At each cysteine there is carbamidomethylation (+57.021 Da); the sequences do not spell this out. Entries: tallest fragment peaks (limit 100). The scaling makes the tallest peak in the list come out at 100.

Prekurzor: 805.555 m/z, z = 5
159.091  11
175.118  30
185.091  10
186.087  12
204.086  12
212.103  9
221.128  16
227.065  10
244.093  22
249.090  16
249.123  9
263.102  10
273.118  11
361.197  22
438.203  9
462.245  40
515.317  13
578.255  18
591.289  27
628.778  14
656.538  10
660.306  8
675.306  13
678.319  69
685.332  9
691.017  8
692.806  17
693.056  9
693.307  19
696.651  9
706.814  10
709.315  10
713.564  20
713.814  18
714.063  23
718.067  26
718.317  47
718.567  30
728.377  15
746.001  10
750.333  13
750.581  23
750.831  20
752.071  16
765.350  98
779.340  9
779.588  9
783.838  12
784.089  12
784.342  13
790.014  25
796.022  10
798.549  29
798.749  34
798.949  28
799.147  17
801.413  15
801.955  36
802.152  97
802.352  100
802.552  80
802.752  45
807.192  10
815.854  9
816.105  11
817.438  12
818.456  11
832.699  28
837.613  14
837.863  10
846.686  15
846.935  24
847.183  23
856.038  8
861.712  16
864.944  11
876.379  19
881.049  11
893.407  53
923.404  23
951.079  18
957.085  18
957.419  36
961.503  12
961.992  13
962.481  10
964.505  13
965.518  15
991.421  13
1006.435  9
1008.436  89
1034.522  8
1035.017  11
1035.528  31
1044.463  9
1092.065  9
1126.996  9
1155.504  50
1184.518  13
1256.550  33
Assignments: 175.118 y1 +R; 361.197 y2 +W; 462.245 y3 +T; 591.289 y4 +E; 678.319 y5 +S; 765.350 y6 +S; 893.407 y7 +Q; 1008.436 y8 +D; 1155.504 y9 +F; 578.255 y9++; 1256.550 y10 +T; 628.778 y10++; 249.090 b2 +M[Oxidation]T; 685.332 b6; 692.806 b11++; 1126.996 b19++; 1184.518 b20++ +D; 790.014 b20+++; 832.699 b21+++ +Q; 861.712 b22+++ +S; 923.404 b24+++ +GQ; 957.085 b25+++ +T; 660.306 y5-H2O; 876.379 y7-NH3; 438.203 y7-H2O++; 185.091 b2-CH4SO; 801.955 precursor-H2O^5; 802.152 precursor-NH3^5; 186.087 internal GQ; 221.128 internal TF-CO; 244.093 internal DQ; 249.123 internal TF; 263.102 internal FD; 273.118 internal QSG; 159.091 W immonium; 693.307 b11++ isotope; 802.352 precursor-NH3^5 isotope; 802.552 precursor-NH3^5 2nd isotope; 802.752 precursor-NH3^5 3rd isotope; 957.419 b25+++ isotope
Plausible peptides: {"M[Oxidation]TVSHLWFDNHIHTADTTEDQSGQTFDQSSETWR": "confident"}
Molecular formula: C172H247N49O62S
Share of listed intensity explained: 58%
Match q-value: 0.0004
Measured neutral mass: 4022.739 Da
Residues the ladder does not order: M1-T2, V3-L6, W7-H11, I12-E19, G23-Q24

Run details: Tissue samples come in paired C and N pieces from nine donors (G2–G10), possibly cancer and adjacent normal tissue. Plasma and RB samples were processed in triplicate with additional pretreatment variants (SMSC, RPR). Proteins were proteolysed with trypsin. MS/MS fragmentation: HCD.